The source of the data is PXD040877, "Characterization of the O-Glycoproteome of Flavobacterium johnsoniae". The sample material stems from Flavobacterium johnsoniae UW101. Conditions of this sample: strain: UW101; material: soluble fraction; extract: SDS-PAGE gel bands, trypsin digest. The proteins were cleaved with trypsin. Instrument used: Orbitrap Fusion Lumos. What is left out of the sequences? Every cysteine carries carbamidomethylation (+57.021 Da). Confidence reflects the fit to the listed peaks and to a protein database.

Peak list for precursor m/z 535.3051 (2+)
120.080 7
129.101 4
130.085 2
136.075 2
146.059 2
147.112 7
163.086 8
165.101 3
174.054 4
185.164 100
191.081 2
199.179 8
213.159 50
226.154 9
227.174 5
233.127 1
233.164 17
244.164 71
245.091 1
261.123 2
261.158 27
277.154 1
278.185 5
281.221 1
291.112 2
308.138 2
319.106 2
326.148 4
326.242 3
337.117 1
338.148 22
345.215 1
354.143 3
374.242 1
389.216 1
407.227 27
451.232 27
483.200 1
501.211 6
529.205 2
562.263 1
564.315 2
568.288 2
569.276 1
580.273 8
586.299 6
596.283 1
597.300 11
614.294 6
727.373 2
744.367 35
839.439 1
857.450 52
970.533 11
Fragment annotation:
m/z 120.080: F immonium
m/z 129.101: y1-H2O
m/z 130.085: y1-NH3
m/z 136.075: Y immonium
m/z 147.112: y1
m/z 185.164: a2
m/z 199.179: internal-LL-CO
m/z 213.159: b2
m/z 226.154: y2-H2O
m/z 227.174: internal-LL
m/z 233.127: internal-YP-CO
m/z 233.164: internal-LF-CO
m/z 244.164: y2
m/z 261.123: internal-YP
m/z 261.158: internal-LF
m/z 326.148: internal-W[Trp->Kynurenin]Y-CO
m/z 326.242: b3
m/z 338.148: internal-FW[Trp->Kynurenin]
m/z 354.143: internal-W[Trp->Kynurenin]Y
m/z 374.242: internal-LLF
m/z 389.216: y3-H2O
m/z 407.227: y3
m/z 451.232: internal-LFW[Trp->Kynurenin]
m/z 501.211: internal-FW[Trp->Kynurenin]Y
m/z 564.315: internal-LLFW[Trp->Kynurenin]
m/z 580.273: y4-NH3
m/z 597.300: y4
m/z 614.294: internal-LFW[Trp->Kynurenin]Y
m/z 744.367: y5
m/z 857.450: y6
m/z 970.533: y7
Rank 1: VLLFW[Trp->Kynurenin]YPK, probability 90%
Chemical formula: C56H80N10O11; Species: Flavobacterium johnsoniae; Observed mass: 1068.596 Da